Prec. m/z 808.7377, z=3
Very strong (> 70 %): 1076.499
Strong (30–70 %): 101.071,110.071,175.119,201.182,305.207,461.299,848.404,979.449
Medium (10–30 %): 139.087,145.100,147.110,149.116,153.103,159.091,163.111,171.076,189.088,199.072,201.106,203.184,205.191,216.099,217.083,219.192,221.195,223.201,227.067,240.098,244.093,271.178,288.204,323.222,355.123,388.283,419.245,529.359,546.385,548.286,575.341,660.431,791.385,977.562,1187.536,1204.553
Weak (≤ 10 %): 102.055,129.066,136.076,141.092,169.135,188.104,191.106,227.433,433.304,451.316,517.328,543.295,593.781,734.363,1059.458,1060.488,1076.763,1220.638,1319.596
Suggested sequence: LK[iTRAQ8plex]NTSEQDQPMGGWEMIR
Match confidence: 0.99
Modified residues: an iTRAQ 8-plex tag on K2; Elemental formula: C96[13C]7H166N29[15N]O33S2; Calculated monoisotopic mass: 2423.1880 Da; Bond coverage: 14 of 17; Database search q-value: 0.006; Observed mass: 2423.191 Da; Order not fixed by the main ion series: L1-K2, T4-E6
Ions assigned: 101.071 -> imm. Q | 102.055 -> imm. E | 159.091 -> imm. W | 175.119 -> y1 | 271.178 -> y2-NH3 | 288.204 -> y2 | 419.245 -> y3 | 529.359 -> b2-NH3 | 546.385 -> b2 | 548.286 -> y4 | 593.781 -> y10-H2O²⁺ | 660.431 -> b3 | 734.363 -> y5 | 791.385 -> y6 | 848.404 -> y7 | 977.562 -> b6 | 979.449 -> y8 | 1059.458 -> y9-NH3 | 1060.488 -> b16-NH3²⁺ | 1076.499 -> y9 | 1187.536 -> y10-NH3 | 1204.553 -> y10 | 1220.638 -> b8 | 1319.596 -> y11

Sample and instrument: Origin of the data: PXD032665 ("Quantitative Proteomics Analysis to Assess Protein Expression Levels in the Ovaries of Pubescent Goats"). Sample origin: Capra hircus. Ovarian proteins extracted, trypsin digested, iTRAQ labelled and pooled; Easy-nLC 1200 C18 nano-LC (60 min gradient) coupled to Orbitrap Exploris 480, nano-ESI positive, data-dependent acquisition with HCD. The sample: strain: Anhui white goat; material: ovary; itraq mix: prepubertal and pubertal ovaries. The protein sample was treated with trypsin for digestion.